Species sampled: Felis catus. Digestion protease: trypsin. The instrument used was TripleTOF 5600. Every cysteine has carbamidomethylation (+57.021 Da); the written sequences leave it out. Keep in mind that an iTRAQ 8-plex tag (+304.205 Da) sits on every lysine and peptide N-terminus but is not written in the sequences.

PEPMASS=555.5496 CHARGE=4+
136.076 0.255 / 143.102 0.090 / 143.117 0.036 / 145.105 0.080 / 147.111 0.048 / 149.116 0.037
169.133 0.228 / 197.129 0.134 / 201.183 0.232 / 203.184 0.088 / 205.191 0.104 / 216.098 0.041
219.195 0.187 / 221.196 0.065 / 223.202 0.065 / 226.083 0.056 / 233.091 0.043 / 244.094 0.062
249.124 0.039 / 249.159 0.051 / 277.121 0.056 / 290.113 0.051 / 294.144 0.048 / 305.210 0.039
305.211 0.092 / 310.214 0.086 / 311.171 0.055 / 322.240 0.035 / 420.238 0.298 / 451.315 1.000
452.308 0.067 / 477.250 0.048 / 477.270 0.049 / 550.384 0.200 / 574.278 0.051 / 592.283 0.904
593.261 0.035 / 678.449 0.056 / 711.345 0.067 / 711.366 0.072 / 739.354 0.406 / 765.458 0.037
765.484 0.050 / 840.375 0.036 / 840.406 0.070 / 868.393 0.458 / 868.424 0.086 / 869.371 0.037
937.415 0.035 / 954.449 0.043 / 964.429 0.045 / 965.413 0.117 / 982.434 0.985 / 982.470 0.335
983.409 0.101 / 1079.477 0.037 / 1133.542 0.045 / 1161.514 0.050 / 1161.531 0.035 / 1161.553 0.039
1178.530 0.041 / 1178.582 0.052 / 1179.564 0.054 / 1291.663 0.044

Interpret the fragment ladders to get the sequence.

Neutral mass 2218.169 Da (precursor m/z 555.5496, 4+).

y series | from C-terminus | start H2O + H+ (19.018):
y1 451.315: +432.297 = K(+304.21)
y2 550.384: +99.069 = V
y ion 678.449: +128.065 = perhaps Q, or A + G (order unknown)
y ion 765.484: +87.035 = S
Final y -> MH+: 1453.69 = residues not identified by this step

b series, N-terminal end first, starting from the mass of a proton (1.007):
b1 420.238: +419.231 = D with the terminal +304.21
b2 477.270: +57.032 = G
b3 592.283: +115.013 = D
b4 739.354: +147.071 = F
b5 868.393: +129.039 = E
b6 982.434: +114.041 = N
b7 1079.477: +97.043 = P

The complement of y 765.484 lies 375.22 from b 1079.477: residues not identified by this step

The steps fix DGDFENP<375.22>S<128.065>VK, where a mass stands for residues that they leave open.

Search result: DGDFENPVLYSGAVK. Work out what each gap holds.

VLY weighs 375.216, for the gap of 375.22.
GA weighs 128.059, for the gap of 128.065.
Total: 2218.173 Da calculated, 2218.169 Da from the precursor.

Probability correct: 0.99
Ion assignments:
* 136.076 = imm Y
* 169.133 = int PV-CO
* 197.129 = int PV
* 216.098 = int SGA
* 226.083 = int EN-H2O
* 244.094 = int EN
* 305.211 = whole tag
* 310.214 = int PVL
* 311.171 = int NPV
* 420.238 = b1
* 451.315 = y1
* 477.270 = b2
* 550.384 = y2
* 574.278 = b3-H2O
* 592.283 = b3
* 678.449 = y4
* 739.354 = b4
* 765.484 = y5
* 840.406 = a5
* 868.393 = b5
* 954.449 = a6
* 964.429 = b6-H2O
* 965.413 = b6-NH3
* 982.434 = b6
* 1079.477 = b7
* 1161.531 = b8-NH3
* 1178.582 = b8
* 1291.663 = b9